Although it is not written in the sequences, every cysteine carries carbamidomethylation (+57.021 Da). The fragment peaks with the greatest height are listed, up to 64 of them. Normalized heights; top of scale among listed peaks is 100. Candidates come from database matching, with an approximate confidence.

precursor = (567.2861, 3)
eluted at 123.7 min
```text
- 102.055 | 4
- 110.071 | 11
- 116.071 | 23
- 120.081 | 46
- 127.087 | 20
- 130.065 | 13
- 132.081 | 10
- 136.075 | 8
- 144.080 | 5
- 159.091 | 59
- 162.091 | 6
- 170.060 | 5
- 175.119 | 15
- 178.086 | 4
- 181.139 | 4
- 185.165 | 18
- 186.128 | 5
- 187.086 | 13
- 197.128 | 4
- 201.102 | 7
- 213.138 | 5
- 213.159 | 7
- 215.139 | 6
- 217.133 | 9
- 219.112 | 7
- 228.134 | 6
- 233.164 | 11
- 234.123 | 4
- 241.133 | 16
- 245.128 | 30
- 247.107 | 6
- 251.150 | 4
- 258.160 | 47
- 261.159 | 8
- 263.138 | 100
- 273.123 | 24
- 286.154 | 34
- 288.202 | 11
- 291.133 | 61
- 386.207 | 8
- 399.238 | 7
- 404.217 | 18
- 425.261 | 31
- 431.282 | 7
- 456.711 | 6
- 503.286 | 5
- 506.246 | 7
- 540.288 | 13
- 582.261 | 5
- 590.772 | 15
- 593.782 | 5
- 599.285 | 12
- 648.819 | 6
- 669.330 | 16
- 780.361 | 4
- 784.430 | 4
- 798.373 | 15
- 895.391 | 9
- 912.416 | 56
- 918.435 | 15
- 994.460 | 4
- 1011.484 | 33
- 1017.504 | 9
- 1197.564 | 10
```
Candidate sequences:
#1 [+42.0106]-TFLVWVNEEDHLR (firm, 99%)
Chemical formula: C78H114N20O23; Calculated mass: 1698.8366 Da; Explained intensity: 76%; Source protein: Creatine kinase B-type (CKB, P12277); Observed mass: 1698.836 Da
Interpreted peaks: 175.12 = y1 | 288.20 = y2 | 425.26 = y3 | 540.29 = y4 | 669.33 = y5 | 798.37 = y6 | 912.42 = y7 | 456.71 = y7 2+ | 1011.48 = y8 | 506.25 = y8 2+ | 1197.56 = y9 | 599.29 = y9 2+ | 648.82 = y10 2+ | 291.13 = b2 | 404.22 = b3 | 503.29 = b4 | 780.36 = y6-H2O | 895.39 = y7-NH3 | 994.46 = y8-NH3 | 590.77 = y9-NH3 2+ | 273.12 = b2-H2O | 386.21 = b3-H2O | 116.07 = a1 | 263.14 = a2 | 185.17 = internal LV-CO | 213.16 = internal LV | 233.16 = internal FL-CO | 251.15 = internal HL | 258.16 = internal VW-CO | 261.16 = internal FL | 286.15 = internal VW | 399.24 = internal LVW | 102.06 = E immonium | 110.07 = H immonium | 120.08 = F immonium | 159.09 = W immonium

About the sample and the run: Taxonomy: Homo sapiens. The study follows nerve growth factor (NGF)-induced TrkA signaling over time in human neuroblastoma SH-SY5Y cells with tetracycline-inducible TrkA expression. Triple SILAC-labelled cells were stimulated with NGF for different times and analysed at the phosphoproteome, interactome and proteome level, in biological replicates. Each run mixes three time points, one per SILAC label. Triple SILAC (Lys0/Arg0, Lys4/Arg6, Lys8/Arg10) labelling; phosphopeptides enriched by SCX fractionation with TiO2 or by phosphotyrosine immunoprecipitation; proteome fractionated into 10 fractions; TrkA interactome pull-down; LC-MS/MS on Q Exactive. Experimental condition: strain: SH-SY5Y; material: cells; genotype: tetracycline-inducible TrkA expression, induced; treatment: NGF, unstimulated control (SILAC mix); method: Q Exactive, triple SILAC labelling; extract: whole proteome, fractionated; silac time points: 0, 24, 48 h; fraction: F7. The digest was prepared with trypsin. Note that fragmentation was by HCD.